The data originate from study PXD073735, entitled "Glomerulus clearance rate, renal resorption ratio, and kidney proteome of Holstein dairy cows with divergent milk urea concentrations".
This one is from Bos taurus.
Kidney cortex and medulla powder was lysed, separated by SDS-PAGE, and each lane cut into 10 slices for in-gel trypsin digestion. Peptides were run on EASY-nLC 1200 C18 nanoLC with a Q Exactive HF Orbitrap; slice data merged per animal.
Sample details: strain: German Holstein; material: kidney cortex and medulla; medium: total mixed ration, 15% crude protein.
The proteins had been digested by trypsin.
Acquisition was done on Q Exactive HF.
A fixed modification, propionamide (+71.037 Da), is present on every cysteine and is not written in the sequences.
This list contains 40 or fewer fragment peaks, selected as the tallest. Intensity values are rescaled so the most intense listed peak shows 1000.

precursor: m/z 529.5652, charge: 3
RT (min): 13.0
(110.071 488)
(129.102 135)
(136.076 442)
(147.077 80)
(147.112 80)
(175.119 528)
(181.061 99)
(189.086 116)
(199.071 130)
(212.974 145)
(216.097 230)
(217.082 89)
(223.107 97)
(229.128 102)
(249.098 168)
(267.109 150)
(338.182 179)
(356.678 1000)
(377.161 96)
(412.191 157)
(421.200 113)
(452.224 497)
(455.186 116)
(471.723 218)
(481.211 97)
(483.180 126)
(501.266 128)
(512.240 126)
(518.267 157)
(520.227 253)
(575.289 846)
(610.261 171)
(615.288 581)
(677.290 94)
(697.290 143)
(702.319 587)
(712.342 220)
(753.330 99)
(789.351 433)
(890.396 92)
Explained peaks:
y(1) 175.12
y(2) 338.18
y(3) 452.22
y(4) 615.29
y(5) 702.32
y(6) 789.35
y(7) 890.40
b(2) 216.10
b(4) 481.21
b(5) 610.26
b(6) 697.29
y(11)-H2O^2+ 677.29
b(2)-NH3 199.07
internal ST 189.09
internal ES 217.08
internal HE-H2O 249.10
internal HE 267.11
internal HEST 455.19
immonium H 110.07
immonium Y 136.08
First choice: SQQHESTSSYNYR
Certainty: firm
Elemental formula: C65H95N21O26
Monoisotopic mass: 1585.6757 Da
Precursor mass error: -1.2 ppm
Intensity explained: 55%
Cleavages seen: 10 of 12
Neutral mass: 1585.674 Da
Order not shown by the fragments: S1-Q2, Q3-H4